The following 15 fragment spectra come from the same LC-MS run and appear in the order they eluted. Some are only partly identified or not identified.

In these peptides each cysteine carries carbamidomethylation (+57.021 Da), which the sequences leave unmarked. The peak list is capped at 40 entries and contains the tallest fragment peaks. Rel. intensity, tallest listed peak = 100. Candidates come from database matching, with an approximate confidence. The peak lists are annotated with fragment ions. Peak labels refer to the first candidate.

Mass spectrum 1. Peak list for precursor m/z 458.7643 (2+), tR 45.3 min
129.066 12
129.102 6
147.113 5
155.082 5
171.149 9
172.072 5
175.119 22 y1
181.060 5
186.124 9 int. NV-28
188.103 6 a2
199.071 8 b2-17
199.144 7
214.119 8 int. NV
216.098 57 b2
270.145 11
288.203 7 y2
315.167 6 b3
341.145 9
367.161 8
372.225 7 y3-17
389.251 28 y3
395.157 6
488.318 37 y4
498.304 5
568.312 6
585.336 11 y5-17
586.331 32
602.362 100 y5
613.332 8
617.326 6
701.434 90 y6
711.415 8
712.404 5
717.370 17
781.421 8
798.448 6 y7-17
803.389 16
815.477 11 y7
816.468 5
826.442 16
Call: TNVNVTLR, very high
Mass error: +0.3 ppm; Source protein: Cytosol aminopeptidase (g.23115, A0A1B6EK62); Location: 251-258; Order taken from the database: none

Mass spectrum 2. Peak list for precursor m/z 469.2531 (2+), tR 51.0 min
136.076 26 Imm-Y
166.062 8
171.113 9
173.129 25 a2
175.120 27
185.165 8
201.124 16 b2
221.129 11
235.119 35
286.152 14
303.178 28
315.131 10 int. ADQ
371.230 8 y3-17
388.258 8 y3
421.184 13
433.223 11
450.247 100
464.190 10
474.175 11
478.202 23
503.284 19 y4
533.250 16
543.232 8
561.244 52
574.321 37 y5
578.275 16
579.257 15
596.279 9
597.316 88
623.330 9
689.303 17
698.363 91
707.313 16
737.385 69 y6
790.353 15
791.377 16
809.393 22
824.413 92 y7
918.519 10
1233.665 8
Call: LSYADQLK, very high
Mass error: +0.0 ppm; Source protein: Uncharacterized protein (g.13433, A0A1B6FN23); Location: 176-183; Order taken from the database: Q6-K8

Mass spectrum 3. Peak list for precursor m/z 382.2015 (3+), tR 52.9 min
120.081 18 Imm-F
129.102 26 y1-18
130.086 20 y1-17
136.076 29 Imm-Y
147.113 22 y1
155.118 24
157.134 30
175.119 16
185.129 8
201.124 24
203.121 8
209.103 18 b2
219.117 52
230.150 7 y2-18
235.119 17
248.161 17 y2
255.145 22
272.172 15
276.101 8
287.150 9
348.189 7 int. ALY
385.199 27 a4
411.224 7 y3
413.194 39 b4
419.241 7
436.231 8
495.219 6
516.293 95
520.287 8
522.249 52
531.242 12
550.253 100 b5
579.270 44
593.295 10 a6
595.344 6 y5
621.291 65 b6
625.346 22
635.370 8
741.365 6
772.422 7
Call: HAGFHALYTK, very high
Mass error: +0.1 ppm; Source protein: Uncharacterized protein (g.24196, A0A1B6ELI4); Location: 93-102; Order taken from the database: H1-A2, G3-F4

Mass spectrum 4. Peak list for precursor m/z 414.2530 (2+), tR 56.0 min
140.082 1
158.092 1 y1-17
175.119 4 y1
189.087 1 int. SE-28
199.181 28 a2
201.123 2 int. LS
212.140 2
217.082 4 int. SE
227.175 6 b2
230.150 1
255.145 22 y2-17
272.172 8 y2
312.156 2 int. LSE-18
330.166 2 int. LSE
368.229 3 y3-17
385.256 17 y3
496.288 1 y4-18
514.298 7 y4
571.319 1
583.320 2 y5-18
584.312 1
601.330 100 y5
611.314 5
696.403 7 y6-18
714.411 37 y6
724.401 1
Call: ILSELPR, low / LISELPR, low

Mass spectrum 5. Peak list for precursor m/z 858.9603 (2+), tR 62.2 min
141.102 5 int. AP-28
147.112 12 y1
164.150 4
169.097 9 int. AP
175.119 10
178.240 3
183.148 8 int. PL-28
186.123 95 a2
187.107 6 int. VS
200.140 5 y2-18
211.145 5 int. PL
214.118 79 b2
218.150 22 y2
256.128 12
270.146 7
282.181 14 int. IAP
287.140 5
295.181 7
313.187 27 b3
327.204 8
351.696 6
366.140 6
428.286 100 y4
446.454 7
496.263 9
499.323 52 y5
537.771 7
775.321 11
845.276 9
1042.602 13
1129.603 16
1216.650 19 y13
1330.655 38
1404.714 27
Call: NVVSTSSGSTNAIAPLAK, very high
Mass error: +0.4 ppm; Order taken from the database: N1-V2, S4-T5, S6-I13, P15-L16

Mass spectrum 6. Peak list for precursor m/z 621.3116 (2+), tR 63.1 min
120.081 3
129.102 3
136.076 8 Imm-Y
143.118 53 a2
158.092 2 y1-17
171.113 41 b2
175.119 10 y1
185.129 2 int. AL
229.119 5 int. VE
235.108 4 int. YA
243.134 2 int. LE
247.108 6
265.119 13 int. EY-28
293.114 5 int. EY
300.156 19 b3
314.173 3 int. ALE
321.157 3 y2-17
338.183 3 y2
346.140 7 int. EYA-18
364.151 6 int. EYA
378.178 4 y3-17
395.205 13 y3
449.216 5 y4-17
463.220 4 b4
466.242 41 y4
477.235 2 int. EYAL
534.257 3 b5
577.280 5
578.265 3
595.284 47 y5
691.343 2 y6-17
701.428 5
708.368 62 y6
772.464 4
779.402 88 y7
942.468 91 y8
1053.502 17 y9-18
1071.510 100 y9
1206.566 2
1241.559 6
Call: AVEYALEAGYR, very high
Mass error: -0.1 ppm; Order taken from the database: A1-V2

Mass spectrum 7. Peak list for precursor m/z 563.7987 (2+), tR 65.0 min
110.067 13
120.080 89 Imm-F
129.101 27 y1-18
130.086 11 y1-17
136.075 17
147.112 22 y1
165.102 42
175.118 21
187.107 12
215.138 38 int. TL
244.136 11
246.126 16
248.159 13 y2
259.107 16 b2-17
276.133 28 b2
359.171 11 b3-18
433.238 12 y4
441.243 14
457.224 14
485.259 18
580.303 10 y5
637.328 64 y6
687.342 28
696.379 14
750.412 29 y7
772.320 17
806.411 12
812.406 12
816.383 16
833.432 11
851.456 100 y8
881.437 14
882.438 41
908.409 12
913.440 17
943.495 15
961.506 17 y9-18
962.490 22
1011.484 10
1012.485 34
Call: FQTLGFNATK, very high
Mass error: +0.9 ppm; Source protein: 4-nitrophenylphosphatase (g.22501, A0A1B6F837); Location: 74-83; Order taken from the database: F1-Q2, N7-A8

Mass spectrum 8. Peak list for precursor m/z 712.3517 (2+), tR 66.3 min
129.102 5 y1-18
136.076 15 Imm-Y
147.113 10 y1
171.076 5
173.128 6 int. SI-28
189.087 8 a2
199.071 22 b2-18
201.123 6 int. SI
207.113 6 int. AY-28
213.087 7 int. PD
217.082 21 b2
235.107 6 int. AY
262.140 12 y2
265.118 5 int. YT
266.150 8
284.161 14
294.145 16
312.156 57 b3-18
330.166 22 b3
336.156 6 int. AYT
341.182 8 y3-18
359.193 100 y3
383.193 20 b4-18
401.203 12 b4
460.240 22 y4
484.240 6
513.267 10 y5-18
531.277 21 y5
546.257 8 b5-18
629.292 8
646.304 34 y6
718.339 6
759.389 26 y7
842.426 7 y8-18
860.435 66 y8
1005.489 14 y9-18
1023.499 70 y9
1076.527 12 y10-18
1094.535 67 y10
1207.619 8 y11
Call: ESIAYTLDATPDK, very high
Mass error: +0.7 ppm; Order taken from the database: E1-S2

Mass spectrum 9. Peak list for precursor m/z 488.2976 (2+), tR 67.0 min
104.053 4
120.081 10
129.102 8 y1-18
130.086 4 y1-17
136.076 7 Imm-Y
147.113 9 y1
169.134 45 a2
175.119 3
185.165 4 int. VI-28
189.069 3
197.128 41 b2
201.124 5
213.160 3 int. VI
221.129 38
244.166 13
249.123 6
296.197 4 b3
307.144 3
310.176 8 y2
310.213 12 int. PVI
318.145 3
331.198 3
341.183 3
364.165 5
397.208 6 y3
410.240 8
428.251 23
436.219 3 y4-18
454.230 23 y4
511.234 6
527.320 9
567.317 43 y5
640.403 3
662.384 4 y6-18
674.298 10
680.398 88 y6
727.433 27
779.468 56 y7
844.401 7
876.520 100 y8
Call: VPVILGSYK, very high
Mass error: +0.6 ppm; Source protein: Glycoside hydrolase family 38 central domain-containing protein (g.41821, A0A1B6ERN5); Location: 233-241; Order taken from the database: none
Probably co-isolated: MGIYFGCK (2+), giving 189.07 = b2, 307.14 = y2, 364.17 = y3, 511.23 = y4, 674.30 = y5, 844.40 = y7

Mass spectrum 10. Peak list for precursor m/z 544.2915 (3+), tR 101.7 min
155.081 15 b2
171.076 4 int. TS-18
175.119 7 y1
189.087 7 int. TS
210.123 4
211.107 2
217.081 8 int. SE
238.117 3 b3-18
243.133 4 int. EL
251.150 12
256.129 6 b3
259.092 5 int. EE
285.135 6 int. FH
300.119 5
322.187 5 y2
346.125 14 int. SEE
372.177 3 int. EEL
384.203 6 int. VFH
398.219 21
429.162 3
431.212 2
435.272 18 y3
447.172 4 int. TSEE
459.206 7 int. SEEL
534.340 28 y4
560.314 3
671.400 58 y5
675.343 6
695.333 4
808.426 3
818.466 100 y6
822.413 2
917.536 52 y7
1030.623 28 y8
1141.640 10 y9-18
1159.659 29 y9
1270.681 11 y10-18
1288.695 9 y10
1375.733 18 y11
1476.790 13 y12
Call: GPTSEELVFHVLFR, very high
Mass error: +0.7 ppm; Order taken from the database: G1-P2
Probably co-isolated: HTVIDELFDAVQSR (3+), giving 560.31 = y5, 675.34 = y6, 695.33 = b6, 822.41 = y7

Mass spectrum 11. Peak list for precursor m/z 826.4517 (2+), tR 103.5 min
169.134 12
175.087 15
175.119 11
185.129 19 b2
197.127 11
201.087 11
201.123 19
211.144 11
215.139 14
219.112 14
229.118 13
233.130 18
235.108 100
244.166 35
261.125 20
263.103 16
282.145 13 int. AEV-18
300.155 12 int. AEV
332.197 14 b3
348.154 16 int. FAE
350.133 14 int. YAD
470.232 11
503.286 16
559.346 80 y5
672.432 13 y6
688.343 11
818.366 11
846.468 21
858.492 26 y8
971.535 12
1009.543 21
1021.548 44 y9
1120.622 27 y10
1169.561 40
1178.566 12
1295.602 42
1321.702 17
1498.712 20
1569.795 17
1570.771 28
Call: ALFAEVYADIPTTLK, very high
Mass error: +1.2 ppm; Source protein: alpha-glucosidase (g.27198, A0A1B6EIG7); Location: 282-296; Order taken from the database: A1-L2, A4-E5, A8-D9, P11-K15

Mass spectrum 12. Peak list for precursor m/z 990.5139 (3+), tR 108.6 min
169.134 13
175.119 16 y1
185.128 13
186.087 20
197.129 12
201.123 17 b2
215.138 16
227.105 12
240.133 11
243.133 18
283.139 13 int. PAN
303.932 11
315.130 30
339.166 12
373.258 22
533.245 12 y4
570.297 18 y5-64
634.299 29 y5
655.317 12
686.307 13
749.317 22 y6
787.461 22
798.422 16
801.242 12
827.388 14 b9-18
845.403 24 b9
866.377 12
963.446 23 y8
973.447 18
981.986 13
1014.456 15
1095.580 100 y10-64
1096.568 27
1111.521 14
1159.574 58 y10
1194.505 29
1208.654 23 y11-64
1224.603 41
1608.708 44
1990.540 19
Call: SLSGENSGLPANSLAVSILPVTLDTPM[Oxidation]NR, high
Mass error: +0.8 ppm; Source protein: Dihydropteridine reductase (g.10888, A0A1B6F143); Location: 157-185; Order taken from the database: S1-L2, S3-L9, P10-L19, P20-V21, T22-L23, P26-N28

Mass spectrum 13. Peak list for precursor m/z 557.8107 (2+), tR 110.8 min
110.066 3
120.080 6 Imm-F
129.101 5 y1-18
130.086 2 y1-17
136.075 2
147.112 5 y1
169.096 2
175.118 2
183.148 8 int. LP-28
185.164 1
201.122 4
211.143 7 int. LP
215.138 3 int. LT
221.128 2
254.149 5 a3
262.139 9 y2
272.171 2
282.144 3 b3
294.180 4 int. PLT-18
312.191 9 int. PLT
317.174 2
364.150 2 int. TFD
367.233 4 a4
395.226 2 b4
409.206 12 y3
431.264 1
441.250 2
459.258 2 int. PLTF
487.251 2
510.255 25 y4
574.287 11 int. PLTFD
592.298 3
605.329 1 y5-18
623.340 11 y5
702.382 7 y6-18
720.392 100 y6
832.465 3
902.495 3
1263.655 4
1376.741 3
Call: [Gln->pyro-Glu]-QGLLPLTFDK, very high
Mass error: -0.1 ppm; Source protein: aconitate hydratase (g.37025, A0A1B6G2I2); Location: 475-484; Order taken from the database: Q1-L3

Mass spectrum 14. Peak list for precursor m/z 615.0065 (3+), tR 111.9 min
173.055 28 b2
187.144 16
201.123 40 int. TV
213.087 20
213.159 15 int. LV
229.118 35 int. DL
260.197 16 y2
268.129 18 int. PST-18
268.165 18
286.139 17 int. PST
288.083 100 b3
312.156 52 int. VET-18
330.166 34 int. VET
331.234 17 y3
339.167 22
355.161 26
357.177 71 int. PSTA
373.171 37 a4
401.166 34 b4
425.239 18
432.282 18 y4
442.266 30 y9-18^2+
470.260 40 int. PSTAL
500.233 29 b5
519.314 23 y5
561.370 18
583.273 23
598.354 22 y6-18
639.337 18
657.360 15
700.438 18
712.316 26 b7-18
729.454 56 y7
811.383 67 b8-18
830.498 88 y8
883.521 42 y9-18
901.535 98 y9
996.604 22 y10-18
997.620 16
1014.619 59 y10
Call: GDDLVETVLATIPSTALK, very high
Mass error: -0.5 ppm; Source protein: MICOS complex subunit MIC60 (g.36587, A0A1B6FPY3); Location: 150-167; Order taken from the database: G1-D2, E6-V8, I12-P13, L17-K18

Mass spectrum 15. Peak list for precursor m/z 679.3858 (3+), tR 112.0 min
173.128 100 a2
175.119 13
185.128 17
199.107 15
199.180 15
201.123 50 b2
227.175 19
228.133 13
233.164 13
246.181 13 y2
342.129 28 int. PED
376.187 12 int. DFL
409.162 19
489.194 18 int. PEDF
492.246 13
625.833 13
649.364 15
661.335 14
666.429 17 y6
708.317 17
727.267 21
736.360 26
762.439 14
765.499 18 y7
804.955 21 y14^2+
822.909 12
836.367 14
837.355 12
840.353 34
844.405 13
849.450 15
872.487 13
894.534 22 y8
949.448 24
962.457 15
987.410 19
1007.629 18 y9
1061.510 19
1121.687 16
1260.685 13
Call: SILNPEDFLLEVHAVIVK, high
Mass error: +0.1 ppm; Order taken from the database: S1-I2, L3-N4, P5-L9, H13-I16, V17-K18

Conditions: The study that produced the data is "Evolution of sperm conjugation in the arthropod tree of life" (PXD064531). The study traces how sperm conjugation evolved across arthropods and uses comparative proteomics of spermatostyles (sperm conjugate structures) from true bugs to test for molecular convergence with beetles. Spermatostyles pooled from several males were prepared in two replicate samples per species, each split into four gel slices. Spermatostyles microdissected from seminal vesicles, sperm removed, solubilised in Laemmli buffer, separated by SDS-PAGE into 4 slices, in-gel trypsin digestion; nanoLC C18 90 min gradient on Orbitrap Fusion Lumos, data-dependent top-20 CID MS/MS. Conditions of this sample: organism: Cuerna striata; material: spermatostyles (pooled from several males); extract: SDS-PAGE gel slice, in-gel tryptic digest; fraction: gel slice 2. Protease for the digest: trypsin. Instrument = Orbitrap Fusion Lumos.